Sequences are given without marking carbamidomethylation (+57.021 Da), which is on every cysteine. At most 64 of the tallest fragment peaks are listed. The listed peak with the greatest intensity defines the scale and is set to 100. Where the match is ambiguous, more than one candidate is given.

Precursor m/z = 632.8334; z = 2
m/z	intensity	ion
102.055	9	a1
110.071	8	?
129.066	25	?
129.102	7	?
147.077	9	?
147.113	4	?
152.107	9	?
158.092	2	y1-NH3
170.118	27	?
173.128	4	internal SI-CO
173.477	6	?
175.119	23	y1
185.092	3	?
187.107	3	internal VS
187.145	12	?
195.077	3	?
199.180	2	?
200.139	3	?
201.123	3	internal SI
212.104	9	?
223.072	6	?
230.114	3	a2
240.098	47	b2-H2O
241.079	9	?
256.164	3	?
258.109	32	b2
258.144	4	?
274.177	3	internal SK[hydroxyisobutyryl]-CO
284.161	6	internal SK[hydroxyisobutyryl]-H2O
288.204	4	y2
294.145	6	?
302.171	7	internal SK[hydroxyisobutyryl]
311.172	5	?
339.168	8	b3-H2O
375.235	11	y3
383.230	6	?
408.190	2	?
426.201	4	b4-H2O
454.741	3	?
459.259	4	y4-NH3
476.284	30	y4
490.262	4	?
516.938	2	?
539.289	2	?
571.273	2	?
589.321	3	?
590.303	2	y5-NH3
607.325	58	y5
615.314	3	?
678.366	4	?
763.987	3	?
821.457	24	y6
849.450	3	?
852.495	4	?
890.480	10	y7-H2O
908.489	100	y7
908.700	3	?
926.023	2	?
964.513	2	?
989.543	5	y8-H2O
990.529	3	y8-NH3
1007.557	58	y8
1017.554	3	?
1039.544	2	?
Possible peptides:
1. EQVSK[hydroxyisobutyryl]MTSIR | high, 90%
Formula: C52H93N15O19S; Calculated mass: 1263.6493 Da; Intensity explained: 68%; Cleavages seen: 8 of 9; Protein match: Nucleoprotein TPR (Tpr, F6ZDS4); Order not shown by the fragments: E1-Q2

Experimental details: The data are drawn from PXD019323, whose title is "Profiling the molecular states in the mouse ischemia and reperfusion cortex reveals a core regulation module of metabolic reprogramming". Source species: Mus musculus. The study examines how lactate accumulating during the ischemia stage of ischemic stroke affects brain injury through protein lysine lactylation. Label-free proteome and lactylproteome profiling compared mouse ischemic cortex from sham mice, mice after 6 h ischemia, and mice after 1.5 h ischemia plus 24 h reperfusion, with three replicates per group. Digest: trypsin. Measured on Q Exactive Plus (HCD).